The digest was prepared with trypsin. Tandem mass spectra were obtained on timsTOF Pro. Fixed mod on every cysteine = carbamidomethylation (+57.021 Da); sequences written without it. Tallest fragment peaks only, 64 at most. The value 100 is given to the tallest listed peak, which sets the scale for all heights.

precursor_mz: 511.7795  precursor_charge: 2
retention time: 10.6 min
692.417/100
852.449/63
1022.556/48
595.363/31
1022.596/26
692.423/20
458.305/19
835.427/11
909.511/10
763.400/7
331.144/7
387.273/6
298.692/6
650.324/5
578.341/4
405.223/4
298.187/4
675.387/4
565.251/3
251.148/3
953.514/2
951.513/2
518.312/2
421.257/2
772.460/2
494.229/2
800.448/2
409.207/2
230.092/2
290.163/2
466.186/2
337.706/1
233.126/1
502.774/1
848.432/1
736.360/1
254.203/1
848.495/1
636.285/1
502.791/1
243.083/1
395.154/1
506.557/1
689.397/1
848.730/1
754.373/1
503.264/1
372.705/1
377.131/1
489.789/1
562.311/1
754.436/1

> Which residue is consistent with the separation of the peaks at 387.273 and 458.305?
Gap: 71.032 | Match: alanine (A) | Residue mass: 71.037

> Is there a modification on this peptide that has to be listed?
No, there is none to report.

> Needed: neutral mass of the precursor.
1021.544 Da, where the mass equals 2 times (m/z − 1.00728).

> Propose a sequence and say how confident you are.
{"AVCPHAVIR": 0.99}

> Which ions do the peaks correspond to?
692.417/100 [n/a]
852.449/63 [y7]
1022.556/48 [precursor]
595.363/31 [y5]
1022.596/26 [n/a]
692.423/20 [y6]
458.305/19 [y4]
835.427/11 [y7-NH3]
909.511/10 [n/a]
763.400/7 [n/a]
331.144/7 [b3]
387.273/6 [y3]
298.692/6 [n/a]
650.324/5 [n/a]
578.341/4 [y5-NH3]
405.223/4 [internal PHAV]
298.187/4 [y5++]
675.387/4 [y6-NH3]
565.251/3 [b5]
251.148/3 [n/a]
953.514/2 [n/a]
951.513/2 [y8]
518.312/2 [n/a]
421.257/2 [n/a]
772.460/2 [n/a]
494.229/2 [n/a]
800.448/2 [n/a]
409.207/2 [n/a]
230.092/2 [n/a]
290.163/2 [n/a]
466.186/2 [internal CPHA]
337.706/1 [n/a]
233.126/1 [n/a]
502.774/1 [precursor-H2O++]
848.432/1 [b8]
736.360/1 [n/a]
254.203/1 [n/a]
848.495/1 [n/a]
636.285/1 [b6]
502.791/1 [n/a]
243.083/1 [n/a]
395.154/1 [n/a]
506.557/1 [n/a]
689.397/1 [n/a]
848.730/1 [n/a]
754.373/1 [n/a]
503.264/1 [precursor-NH3++]
372.705/1 [n/a]
377.131/1 [n/a]
489.789/1 [n/a]
562.311/1 [n/a]
754.436/1 [n/a]